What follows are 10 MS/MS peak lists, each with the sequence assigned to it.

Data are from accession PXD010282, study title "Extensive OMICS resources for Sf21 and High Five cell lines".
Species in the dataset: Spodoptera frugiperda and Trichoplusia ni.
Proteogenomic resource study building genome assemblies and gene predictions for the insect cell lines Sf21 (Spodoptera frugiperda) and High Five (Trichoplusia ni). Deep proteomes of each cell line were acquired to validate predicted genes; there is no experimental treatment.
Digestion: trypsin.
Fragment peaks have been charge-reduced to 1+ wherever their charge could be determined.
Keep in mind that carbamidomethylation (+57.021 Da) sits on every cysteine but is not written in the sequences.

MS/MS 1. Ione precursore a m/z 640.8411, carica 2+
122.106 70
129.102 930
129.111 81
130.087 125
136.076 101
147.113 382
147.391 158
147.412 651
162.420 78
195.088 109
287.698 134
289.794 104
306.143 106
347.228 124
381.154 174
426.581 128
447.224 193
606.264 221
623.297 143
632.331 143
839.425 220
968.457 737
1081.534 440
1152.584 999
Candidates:
- KAIEDFETSLK: 0.99
Calculated monoisotopic mass: 1279.6660 Da
Ions assigned:
* 129.102 = y_1-18
* 130.087 = y_1-17
* 147.113 = y_1
* 347.228 = y_3
* 632.331 = p-17^2
* 839.425 = y_7
* 968.457 = y_8
* 1081.534 = y_9
* 1152.584 = y_10

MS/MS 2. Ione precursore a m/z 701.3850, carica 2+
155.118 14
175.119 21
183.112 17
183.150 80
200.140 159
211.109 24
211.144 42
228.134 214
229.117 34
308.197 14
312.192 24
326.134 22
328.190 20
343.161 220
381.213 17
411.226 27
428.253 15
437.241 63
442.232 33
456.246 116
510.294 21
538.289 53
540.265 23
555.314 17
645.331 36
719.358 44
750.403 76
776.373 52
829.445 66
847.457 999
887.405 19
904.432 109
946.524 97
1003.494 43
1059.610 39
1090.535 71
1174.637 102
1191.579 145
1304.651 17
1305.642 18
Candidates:
- NLDLVPPIETYK: 0.99
Calculated monoisotopic mass: 1400.7551 Da
Ions assigned:
* 183.150 = internal PI-28
* 200.140 = a_2
* 211.109 = b_2-17
* 211.144 = internal PI
* 228.134 = b_2
* 229.117 = internal LD
* 308.197 = internal PPI
* 326.134 = b_3-17
* 328.190 = internal DLV
* 343.161 = b_3
* 411.226 = y_3
* 428.253 = a_4
* 437.241 = internal PPIE
* 456.246 = b_4
* 538.289 = b_5-17
* 540.265 = y_4
* 555.314 = b_5
* 750.403 = y_6
* 829.445 = y_7-18
* 847.457 = y_7
* 946.524 = y_8
* 1059.610 = y_9
* 1174.637 = y_10

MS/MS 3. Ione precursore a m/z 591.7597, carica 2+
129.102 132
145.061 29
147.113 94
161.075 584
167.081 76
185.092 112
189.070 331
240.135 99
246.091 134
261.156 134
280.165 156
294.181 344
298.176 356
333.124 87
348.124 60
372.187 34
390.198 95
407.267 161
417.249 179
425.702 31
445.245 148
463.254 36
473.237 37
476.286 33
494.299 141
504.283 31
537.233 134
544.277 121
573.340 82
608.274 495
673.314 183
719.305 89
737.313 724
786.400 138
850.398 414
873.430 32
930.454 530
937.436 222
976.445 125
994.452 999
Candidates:
- GMGSLEAM(+15.99)ENK: 0.99
Calculated monoisotopic mass: 1181.5057 Da
Ions assigned:
* 129.102 = y_1-18
* 145.061 = internal GS
* 147.113 = y_1
* 161.075 = a_2
* 189.070 = b_2
* 246.091 = b_3
* 261.156 = y_2
* 333.124 = b_4
* 348.124 = internal EAM(+15.99)
* 372.187 = y_3-18
* 390.198 = y_3
* 425.702 = y_7^2
* 473.237 = y_4-64
* 537.233 = y_4
* 608.274 = y_5
* 673.314 = y_6-64
* 719.305 = y_6-18
* 737.313 = y_6
* 786.400 = y_7-64
* 850.398 = y_7
* 873.430 = y_8-64
* 930.454 = y_9-64
* 937.436 = y_8
* 976.445 = y_9-18
* 994.452 = y_9

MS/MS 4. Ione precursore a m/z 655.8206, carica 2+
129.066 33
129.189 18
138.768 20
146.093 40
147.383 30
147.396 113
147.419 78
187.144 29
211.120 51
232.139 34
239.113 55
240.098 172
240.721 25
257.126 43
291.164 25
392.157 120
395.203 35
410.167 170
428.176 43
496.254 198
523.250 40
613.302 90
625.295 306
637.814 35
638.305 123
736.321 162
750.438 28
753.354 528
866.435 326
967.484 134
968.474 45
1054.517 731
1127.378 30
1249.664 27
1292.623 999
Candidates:
- QQSTLQETYGR: 0.99
Calculated monoisotopic mass: 1309.6262 Da
Ions assigned:
* 232.139 = y_2
* 239.113 = b_2-18
* 240.098 = b_2-17
* 257.126 = b_2
* 395.203 = y_3
* 428.176 = b_4-17
* 496.254 = y_4
* 625.295 = y_5
* 736.321 = y_6-17
* 753.354 = y_6
* 866.435 = y_7
* 967.484 = y_8
* 1054.517 = y_9

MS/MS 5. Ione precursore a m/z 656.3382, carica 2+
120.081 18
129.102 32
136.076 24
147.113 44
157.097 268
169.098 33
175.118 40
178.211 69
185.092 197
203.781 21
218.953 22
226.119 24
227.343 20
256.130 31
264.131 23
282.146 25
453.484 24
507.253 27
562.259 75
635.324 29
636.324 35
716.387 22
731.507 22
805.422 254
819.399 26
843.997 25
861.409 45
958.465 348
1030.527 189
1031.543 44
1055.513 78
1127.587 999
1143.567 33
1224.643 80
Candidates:
- SPPPQPQNATFK: 0.90
Calculated monoisotopic mass: 1310.6619 Da
Ions assigned:
* 120.081 = imm(F)
* 129.102 = y_1-18
* 147.113 = y_1
* 157.097 = a_2
* 185.092 = b_2
* 226.119 = internal PQ
* 264.131 = b_3-18
* 282.146 = b_3
* 507.253 = b_5
* 805.422 = y_7
* 1030.527 = y_9
* 1127.587 = y_10
* 1224.643 = y_11

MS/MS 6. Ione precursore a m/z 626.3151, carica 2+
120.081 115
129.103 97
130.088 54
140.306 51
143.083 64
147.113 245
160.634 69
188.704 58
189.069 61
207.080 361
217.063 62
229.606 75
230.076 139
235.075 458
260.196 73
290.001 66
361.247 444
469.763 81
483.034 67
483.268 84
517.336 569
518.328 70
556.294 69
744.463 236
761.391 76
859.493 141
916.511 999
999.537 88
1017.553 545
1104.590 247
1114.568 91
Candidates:
- M(+15.99)STGDNIGVTLK: 0.99
Calculated monoisotopic mass: 1250.6177 Da
Ions assigned:
* 129.103 = y_1-18
* 130.088 = y_1-17
* 147.113 = y_1
* 207.080 = a_2
* 217.063 = b_2-18
* 230.076 = internal DN
* 235.075 = b_2
* 260.196 = y_2
* 361.247 = y_3
* 517.336 = y_5
* 744.463 = y_7
* 859.493 = y_8
* 916.511 = y_9
* 1017.553 = y_10
* 1104.590 = y_11

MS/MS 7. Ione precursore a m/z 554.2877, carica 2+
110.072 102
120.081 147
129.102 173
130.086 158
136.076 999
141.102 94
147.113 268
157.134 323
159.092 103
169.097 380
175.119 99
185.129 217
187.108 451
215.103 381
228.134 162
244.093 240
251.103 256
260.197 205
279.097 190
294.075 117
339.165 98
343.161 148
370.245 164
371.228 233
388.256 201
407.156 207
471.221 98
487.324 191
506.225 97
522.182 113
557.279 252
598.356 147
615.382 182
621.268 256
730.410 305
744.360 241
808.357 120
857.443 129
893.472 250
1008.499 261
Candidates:
- VDYDQVQIK: 0.99
Calculated monoisotopic mass: 1106.5608 Da
Ions assigned:
* 129.102 = y_1-18
* 130.086 = y_1-17
* 136.076 = imm(Y)
* 147.113 = y_1
* 187.108 = a_2
* 215.103 = b_2
* 228.134 = internal QV
* 244.093 = internal DQ
* 251.103 = internal DY-28
* 260.197 = y_2
* 279.097 = internal DY
* 343.161 = internal DQV
* 370.245 = y_3-18
* 371.228 = y_3-17
* 388.256 = y_3
* 407.156 = internal YDQ
* 471.221 = internal DQVQ
* 487.324 = y_4
* 506.225 = internal YDQV
* 522.182 = internal DYDQ
* 598.356 = y_5-17
* 615.382 = y_5
* 730.410 = y_6
* 893.472 = y_7
* 1008.499 = y_8

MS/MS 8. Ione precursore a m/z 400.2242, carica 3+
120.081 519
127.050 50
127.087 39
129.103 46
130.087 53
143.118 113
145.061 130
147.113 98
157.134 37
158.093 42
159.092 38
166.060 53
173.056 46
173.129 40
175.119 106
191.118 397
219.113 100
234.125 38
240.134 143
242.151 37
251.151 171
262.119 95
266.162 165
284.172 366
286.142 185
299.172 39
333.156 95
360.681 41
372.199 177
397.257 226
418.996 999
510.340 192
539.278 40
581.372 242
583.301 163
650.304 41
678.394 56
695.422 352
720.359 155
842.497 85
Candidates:
- DGLAFNAIIHK: 0.99
Calculated monoisotopic mass: 1197.6506 Da
Ions assigned:
* 120.081 = imm(F)
* 129.103 = y_1-18
* 130.087 = y_1-17
* 145.061 = a_2
* 147.113 = y_1
* 173.056 = b_2
* 191.118 = internal AF-28
* 219.113 = internal AF
* 234.125 = internal FN-28
* 242.151 = internal GLA
* 251.151 = internal IH
* 262.119 = internal FN
* 266.162 = y_2-18
* 284.172 = y_2
* 286.142 = b_3
* 299.172 = internal NAI
* 333.156 = internal AFN
* 397.257 = y_3
* 510.340 = y_4
* 581.372 = y_5
* 678.394 = y_6-17
* 695.422 = y_6
* 842.497 = y_7

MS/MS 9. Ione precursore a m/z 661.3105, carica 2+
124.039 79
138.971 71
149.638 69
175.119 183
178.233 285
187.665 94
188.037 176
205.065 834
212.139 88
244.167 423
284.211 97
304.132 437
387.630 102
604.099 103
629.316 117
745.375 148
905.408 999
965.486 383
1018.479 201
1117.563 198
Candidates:
- GM(+15.99)VLCASVDEPK: 0.90
Calculated monoisotopic mass: 1320.6054 Da
Ions assigned:
* 205.065 = b_2
* 244.167 = y_2
* 304.132 = b_3
* 629.316 = p-64^2
* 745.375 = y_7
* 905.408 = y_8
* 1018.479 = y_9
* 1117.563 = y_10

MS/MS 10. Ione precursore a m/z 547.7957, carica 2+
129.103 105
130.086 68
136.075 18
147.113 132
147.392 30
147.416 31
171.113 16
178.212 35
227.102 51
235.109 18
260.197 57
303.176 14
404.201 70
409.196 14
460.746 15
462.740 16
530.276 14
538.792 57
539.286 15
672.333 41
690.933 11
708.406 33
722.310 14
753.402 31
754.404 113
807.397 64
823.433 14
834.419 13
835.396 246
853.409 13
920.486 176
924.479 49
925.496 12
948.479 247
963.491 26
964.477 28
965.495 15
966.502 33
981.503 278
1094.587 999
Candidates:
- LGTDREYLK: 0.99
Calculated monoisotopic mass: 1093.5768 Da
Ions assigned:
* 129.103 = y_1-18
* 130.086 = y_1-17
* 136.075 = imm(Y)
* 147.113 = y_1
* 171.113 = b_2
* 260.197 = y_2
* 409.196 = b_7-18^2
* 462.740 = y_7^2
* 538.792 = p-18^2
* 539.286 = p-17^2
* 672.333 = b_6
* 708.406 = y_5
* 807.397 = a_7
* 823.433 = y_6
* 835.396 = b_7
* 920.486 = a_8
* 924.479 = y_7
* 948.479 = b_8
* 963.491 = y_8-18
* 964.477 = y_8-17
* 981.503 = y_8
* 1094.587 = p